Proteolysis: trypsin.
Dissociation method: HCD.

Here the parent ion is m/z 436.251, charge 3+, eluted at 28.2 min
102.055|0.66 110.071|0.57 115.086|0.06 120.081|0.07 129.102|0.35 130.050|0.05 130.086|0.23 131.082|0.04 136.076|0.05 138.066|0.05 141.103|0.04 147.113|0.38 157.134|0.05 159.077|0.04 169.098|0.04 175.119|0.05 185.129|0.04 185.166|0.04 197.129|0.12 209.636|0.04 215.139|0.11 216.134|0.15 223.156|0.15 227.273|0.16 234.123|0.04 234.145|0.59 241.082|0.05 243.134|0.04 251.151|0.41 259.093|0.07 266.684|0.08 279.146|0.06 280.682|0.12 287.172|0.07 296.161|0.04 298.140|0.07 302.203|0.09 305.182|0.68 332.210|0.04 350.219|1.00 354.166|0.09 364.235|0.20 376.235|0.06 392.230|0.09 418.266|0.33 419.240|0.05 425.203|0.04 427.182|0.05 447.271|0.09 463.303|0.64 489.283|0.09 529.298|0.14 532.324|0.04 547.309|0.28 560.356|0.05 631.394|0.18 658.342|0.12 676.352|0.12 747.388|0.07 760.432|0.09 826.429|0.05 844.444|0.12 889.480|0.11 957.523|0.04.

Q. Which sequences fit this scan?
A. VLHLPAEEIASK
Est. probability: 99%

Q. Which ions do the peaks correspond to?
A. 102.055 is imm E, 110.071 is imm H, 129.102 is y1-H2O, 130.086 is y1-NH3, 131.082 is internal AS-CO, 141.103 is internal PA-CO, 147.113 is y1, 157.134 is internal IA-CO, 159.077 is internal AS, 169.098 is internal PA, 185.129 is internal IA, 185.166 is a2, 209.636 is y4++, 215.139 is internal EI-CO, 216.134 is y2-H2O, 223.156 is internal LH-CO, 234.145 is y2, 241.082 is internal EE-H2O, 243.134 is internal EI, 251.151 is internal LH, 259.093 is internal EE, 280.682 is b5++, 287.172 is y3-H2O, 298.140 is internal PAE, 305.182 is y3, 332.210 is b3-H2O, 350.219 is b3, 364.235 is internal LHL, 418.266 is y4, 419.240 is internal HLPA, 427.182 is internal PAEE, 463.303 is b4, 529.298 is y5-H2O, 547.309 is y5, 560.356 is b5, 631.394 is b6, 658.342 is y6-H2O, 676.352 is y6, 747.388 is y7, 760.432 is b7, 826.429 is y8-H2O, 844.444 is y8, 889.480 is b8, 957.523 is y9

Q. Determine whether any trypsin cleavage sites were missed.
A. No.

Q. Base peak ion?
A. The signal at m/z 350.219 is annotated b3: the first 3 residues (VLH), charge 1+.